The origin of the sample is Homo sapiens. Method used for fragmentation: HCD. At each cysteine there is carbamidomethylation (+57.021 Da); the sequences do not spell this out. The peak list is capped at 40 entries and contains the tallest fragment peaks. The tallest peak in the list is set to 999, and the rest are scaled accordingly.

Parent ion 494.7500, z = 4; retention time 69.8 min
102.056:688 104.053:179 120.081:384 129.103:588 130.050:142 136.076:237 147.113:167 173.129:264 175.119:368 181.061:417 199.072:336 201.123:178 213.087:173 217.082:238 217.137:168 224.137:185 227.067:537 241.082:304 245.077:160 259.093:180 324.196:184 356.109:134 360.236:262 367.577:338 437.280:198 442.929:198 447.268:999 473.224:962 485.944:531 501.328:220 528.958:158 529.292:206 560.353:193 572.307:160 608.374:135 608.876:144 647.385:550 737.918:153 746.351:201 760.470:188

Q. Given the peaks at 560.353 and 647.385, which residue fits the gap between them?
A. The residue matching the gap of 87.032 is serine (S), residue mass 87.032.

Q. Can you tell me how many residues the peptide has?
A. 17 residues long.

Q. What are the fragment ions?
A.
- 102.056: a1
- 173.129: internal-LS-CO
- 175.119: y1
- 201.123: internal-LS
- 217.082: a2
- 224.137: y4++
- 227.067: b2-H2O
- 241.082: internal-EE-H2O
- 245.077: b2
- 259.093: internal-EE
- 324.196: y6++
- 356.109: b3-H2O
- 360.236: y3
- 367.577: y10+++
- 437.280: y8++
- 447.268: y4
- 501.328: y9++
- 560.353: y5
- 608.374: y11++
- 608.876: y11++ 13C
- 647.385: y6
- 760.470: y7

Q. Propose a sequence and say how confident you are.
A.
* EDEEEEDVKLLSISGKR, probability 99%

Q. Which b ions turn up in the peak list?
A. b2.

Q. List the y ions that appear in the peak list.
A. y1, y3, y4, y5, y6, y7, y8, y9, y10 and y11.